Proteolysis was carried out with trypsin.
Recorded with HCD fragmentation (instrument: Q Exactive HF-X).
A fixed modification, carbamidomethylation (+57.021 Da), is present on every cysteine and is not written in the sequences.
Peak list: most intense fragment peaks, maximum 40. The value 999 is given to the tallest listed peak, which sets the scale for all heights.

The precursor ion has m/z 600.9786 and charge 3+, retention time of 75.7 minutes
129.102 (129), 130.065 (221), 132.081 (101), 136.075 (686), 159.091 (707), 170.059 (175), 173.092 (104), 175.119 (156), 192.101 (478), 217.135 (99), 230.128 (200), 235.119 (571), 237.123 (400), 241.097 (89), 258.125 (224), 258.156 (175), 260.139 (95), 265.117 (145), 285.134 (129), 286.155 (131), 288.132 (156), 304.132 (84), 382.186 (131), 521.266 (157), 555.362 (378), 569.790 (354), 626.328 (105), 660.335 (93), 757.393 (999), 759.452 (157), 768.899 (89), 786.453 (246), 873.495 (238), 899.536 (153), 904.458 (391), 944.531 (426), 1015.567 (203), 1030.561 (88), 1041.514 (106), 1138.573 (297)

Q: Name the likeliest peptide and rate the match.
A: YTWVIPHFPSGNVQR
Match probability: 99%

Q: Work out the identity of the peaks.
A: 757.393: y7, 159.091: imm W, 136.075: imm Y, 235.119: int PH, 237.123: a2, 904.458: y8, 569.790: y10^2+, 1138.573: y10, 521.266: y9^2+, 288.132: int TW, 175.119: y1, 265.117: b2, 286.155: y2-NH3, 382.186: int PHF, 285.134: int HF, 1041.514: y9, 626.328: y11^2+, 260.139: int TW-CO, 660.335: y6, 768.899: y13^2+

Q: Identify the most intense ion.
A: Identity of m/z 757.393: y7 - the last 7 residues (PSGNVQR), charge 1+.

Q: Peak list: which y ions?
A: y1, y6, y7, y8, y9, y10, y11 and y13.

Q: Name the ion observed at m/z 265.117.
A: The ion at m/z 265.117 is b2, corresponding to the first 2 residues (YT), charge 1+.

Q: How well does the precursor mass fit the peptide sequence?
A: Computed m/z 600.9775, giving +1.8 ppm error.